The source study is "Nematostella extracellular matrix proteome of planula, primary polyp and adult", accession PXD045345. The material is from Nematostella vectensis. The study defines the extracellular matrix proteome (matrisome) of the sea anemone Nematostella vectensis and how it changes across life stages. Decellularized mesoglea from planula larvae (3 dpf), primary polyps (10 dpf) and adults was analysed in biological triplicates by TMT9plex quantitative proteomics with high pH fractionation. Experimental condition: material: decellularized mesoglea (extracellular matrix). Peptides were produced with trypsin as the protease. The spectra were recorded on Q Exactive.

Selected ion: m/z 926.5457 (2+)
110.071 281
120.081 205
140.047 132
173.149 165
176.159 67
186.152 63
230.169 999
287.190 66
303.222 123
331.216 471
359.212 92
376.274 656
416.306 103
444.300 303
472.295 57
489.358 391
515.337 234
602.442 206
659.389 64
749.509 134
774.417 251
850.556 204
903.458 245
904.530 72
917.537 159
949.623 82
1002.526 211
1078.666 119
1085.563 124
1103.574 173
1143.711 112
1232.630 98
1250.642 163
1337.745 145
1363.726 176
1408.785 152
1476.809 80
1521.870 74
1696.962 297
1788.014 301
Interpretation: (tmt)-TIAGSDEVTFILK(tmt) [99%]
Mods: a TMT 6/10/11-plex tag on the N-terminus and a TMT 6/10/11-plex tag on K13
Chemical formula: C79[13C]8H144N16[15N]2O25
Matched intensity: 79%
Taxon: Nematostella vectensis
Measured neutral mass: 1851.077 Da
Residues the ladder does not order: G4-S5
Peak annotations:
120.081: imm F
230.169: whole tag
303.222: a1
331.216: b1
376.274: y1
416.306: a2
444.300: b2
489.358: y2
515.337: b3
602.442: y3
659.389: b5
749.509: y4
774.417: b6
850.556: y5
903.458: b7
917.537: parent-H2O++
949.623: y6
1002.526: b8
1078.666: y7
1085.563: b9-H2O
1103.574: b9
1232.630: b10-H2O
1250.642: b10
1337.745: y10
1363.726: b11
1408.785: y11
1476.809: b12
1521.870: y12